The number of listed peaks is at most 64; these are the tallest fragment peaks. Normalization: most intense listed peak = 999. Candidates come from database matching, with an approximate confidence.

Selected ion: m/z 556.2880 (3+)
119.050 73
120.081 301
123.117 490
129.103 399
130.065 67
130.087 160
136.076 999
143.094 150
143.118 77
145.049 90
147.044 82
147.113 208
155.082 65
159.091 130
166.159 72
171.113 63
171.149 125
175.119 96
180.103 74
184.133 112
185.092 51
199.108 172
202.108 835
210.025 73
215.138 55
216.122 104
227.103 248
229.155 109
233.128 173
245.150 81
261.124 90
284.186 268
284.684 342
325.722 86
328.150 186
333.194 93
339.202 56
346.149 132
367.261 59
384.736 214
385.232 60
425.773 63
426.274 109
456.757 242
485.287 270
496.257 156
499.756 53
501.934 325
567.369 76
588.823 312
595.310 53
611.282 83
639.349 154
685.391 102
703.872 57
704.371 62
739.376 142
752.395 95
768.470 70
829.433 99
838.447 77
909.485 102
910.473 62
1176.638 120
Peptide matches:
1) YPETPGLAVKDYWK	0.99
Elemental formula: C80H115N17O22
Error: +1.1 ppm
Backbone bonds with an ion: 11 of 13
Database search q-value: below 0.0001
Species: Ectocarpus siliculosus
Residues whose order the peaks leave open: P5-L7
Ions assigned: y1 +K (147.113) | y2 +W (333.194) | y3 +Y (496.257) | y4 +D (611.282) | y5 +K (739.376) | y6 +V (838.447) | y7 +A (909.485) | y10 +PGL (1176.638) | y10²⁺ (588.823) | y11²⁺ +T (639.349) | y12²⁺ +E (703.872) | y13²⁺ +P (752.395) | y13³⁺ (501.934) | b2 +YP (261.124) | y1-H2O (129.103) | y1-NH3 (130.087) | b9-H2O (910.473) | a2 (233.128) | internal PET (328.150) | internal PGLA (339.202) | internal PETPGL (595.310) | immonium Y (136.076) | immonium W (159.091) | y12²⁺ 13C (704.371)

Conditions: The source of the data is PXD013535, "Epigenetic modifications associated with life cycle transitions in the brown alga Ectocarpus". The origin of the sample is Ectocarpus siliculosus. The sample: strain: Ec32; material: histones from isolated nuclei; extract: acid-extracted histones, SDS-PAGE gel band, protease digest. Protease for the digest: trypsin. Instrument: Q Exactive HF-X; fragmentation: HCD.